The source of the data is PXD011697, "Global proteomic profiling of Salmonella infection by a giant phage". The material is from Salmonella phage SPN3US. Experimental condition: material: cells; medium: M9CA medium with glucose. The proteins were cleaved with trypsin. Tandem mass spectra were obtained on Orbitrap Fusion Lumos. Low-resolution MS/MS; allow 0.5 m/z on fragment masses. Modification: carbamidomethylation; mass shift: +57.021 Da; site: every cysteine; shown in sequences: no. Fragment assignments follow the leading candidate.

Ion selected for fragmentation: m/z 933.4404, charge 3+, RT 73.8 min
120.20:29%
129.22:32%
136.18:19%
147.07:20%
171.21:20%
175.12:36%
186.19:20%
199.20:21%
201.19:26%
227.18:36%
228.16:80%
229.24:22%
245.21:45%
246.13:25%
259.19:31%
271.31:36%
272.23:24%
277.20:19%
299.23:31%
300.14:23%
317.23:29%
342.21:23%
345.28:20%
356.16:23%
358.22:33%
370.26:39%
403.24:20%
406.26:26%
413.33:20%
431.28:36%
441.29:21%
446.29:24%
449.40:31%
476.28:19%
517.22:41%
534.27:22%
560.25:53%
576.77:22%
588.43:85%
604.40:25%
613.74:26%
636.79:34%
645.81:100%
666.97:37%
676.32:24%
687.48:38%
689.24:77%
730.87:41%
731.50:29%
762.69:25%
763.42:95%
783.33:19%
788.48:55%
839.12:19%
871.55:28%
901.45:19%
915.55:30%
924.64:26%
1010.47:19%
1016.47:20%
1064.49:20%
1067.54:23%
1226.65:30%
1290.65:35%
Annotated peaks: {"y1": 175.12, "y3": 317.23, "y4": 446.29, "y5": 517.22, "y5^2": 259.19, "y6": 588.43, "y7": 687.48, "y8": 788.48, "y10": 1064.49, "y12": 1290.65, "b2": 129.22, "b3": 186.19, "b4": 299.23, "b5": 370.26, "b11": 1067.54, "b11^2": 534.27, "y2-H2O": 228.16, "a5": 342.21, "a6": 441.29, "y12^2 or b14-H2O^2": 645.81}
Call: AGGLAVDDAHCLAGLSPEEM(ox)TVAAEAAR
Est. probability: 0.99
Mods: oxidation on M20 | Error: -0.6 ppm | Bonds covered: 14 of 27 | Measured neutral mass: 2797.299 Da | Residues whose order the peaks leave open: A1-G2, V6-C11, L12-S16, P17-E18, E19-M20